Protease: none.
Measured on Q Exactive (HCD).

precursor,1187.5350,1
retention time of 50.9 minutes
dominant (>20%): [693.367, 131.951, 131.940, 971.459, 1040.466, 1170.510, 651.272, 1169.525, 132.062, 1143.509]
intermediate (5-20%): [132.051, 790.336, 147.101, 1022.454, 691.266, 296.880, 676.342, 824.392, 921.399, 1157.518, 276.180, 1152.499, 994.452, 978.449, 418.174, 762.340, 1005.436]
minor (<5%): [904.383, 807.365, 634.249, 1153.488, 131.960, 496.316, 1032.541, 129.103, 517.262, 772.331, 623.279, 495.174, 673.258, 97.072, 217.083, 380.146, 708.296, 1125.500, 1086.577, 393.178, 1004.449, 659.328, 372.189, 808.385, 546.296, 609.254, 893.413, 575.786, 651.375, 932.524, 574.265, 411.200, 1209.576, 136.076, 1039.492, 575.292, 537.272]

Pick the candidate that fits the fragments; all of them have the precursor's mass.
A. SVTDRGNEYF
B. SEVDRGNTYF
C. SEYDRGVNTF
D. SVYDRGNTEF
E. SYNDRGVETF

C, which is SEYDRGVNTF.

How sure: 0.99
Fragment annotation: 136.076 [imm Y], 217.083 [b2], 372.189 [internal-GVNT], 380.146 [b3], 495.174 [b4], 537.272 [y5], 623.279 [a5], 634.249 [b5-NH3], 651.272 [b5], 676.342 [y6-NH3], 691.266 [b6-NH3], 693.367 [y6], 708.296 [b6], 790.336 [b7-NH3], 807.365 [b7], 808.385 [y7], 893.413 [a8], 904.383 [b8-NH3], 921.399 [b8], 971.459 [y8], 1004.449 [b9-H2O], 1005.436 [b9-NH3], 1022.454 [b9], 1169.525 [precursor-H2O], 1170.510 [precursor-NH3]